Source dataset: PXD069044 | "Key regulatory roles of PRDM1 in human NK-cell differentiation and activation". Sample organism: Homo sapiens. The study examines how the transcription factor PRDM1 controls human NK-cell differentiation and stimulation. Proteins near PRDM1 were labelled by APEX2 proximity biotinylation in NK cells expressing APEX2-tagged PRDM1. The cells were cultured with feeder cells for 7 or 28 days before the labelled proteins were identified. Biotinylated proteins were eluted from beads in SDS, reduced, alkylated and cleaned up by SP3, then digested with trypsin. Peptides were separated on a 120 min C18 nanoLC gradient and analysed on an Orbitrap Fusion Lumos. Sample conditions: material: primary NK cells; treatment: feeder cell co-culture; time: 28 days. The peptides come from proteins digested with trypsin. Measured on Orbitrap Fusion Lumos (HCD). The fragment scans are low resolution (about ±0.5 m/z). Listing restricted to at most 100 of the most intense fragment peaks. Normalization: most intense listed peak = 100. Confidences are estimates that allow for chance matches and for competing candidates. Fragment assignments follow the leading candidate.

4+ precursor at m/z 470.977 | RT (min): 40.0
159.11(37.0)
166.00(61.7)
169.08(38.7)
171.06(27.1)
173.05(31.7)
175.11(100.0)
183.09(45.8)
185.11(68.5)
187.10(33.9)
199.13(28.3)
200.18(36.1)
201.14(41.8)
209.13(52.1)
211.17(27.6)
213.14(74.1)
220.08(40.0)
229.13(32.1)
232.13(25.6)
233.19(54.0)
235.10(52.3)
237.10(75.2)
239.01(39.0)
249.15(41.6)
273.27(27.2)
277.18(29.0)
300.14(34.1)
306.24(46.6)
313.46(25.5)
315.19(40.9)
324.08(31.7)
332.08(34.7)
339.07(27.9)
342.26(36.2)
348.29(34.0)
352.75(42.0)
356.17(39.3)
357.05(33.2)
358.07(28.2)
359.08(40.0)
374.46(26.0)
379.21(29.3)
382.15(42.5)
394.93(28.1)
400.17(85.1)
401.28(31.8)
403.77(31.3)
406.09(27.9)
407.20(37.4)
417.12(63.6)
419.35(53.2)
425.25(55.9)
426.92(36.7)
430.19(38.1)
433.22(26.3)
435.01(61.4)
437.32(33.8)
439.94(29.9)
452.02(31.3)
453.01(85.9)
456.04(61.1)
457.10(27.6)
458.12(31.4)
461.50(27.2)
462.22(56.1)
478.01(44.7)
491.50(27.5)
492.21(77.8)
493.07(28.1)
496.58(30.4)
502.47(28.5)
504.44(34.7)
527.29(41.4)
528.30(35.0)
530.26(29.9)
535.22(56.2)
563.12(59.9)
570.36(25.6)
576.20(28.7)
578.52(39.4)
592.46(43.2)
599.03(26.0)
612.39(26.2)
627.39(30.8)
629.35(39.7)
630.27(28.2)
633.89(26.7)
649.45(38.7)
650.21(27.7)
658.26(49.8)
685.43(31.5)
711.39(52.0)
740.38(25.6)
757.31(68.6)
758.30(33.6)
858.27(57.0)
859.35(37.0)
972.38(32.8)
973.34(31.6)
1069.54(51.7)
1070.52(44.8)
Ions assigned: 175.11: y1 | 306.24: y2 | 492.21: y3 | 629.35: y4 | 757.31: y6 | 379.21: y6++ | 858.27: y7 | 972.38: y8 | 1069.54: y9 | 535.22: y9++ | 277.18: b2 | 740.38: y6-NH3 | 249.15: a2 | 348.29: a3 | 159.11: immonium W | 493.07: y3 isotope | 758.30: y6 isotope | 859.35: y7 isotope
Best hit: LYVHPDSPNTGAHWMR
Chance of being right: 0.99
Competing matches: -
Modified residues: none
Chemical formula: C84H121N25O23S
Source protein: T-box transcription factor TBX21 (TBX21, Q9UL17)
Position in protein: 219-234
Organism: Homo sapiens